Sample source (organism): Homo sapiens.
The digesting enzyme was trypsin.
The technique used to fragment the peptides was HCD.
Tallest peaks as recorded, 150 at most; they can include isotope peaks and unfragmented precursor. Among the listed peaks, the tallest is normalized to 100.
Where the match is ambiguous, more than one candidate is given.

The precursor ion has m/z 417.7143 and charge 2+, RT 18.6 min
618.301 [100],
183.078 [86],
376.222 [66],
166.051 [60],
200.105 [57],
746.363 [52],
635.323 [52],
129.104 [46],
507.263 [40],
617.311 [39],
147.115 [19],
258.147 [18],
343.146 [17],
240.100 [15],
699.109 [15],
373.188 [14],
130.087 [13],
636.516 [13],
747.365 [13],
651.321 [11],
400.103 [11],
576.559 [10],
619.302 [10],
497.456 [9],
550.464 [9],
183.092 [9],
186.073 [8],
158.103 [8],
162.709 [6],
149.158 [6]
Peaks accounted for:
147.12 y1 +K
376.22 y3 +TQ
507.26 y4 +M
635.32 y5 +Q
200.11 b2 +AQ
129.10 y1-18
130.09 y1-17
258.15 y2-17
617.31 y5-18
618.30 y5-17
746.36 y6-17
373.19 y6-18^2
183.08 b2-17
619.30 y5-17 M+1
747.37 y6-17 M+1
Peptide call: AQQMTQK (high)
Elemental formula: C33H59N11O12S
Bond coverage: 4 of 6
Order not shown by the fragments: A1-Q2, T5-Q6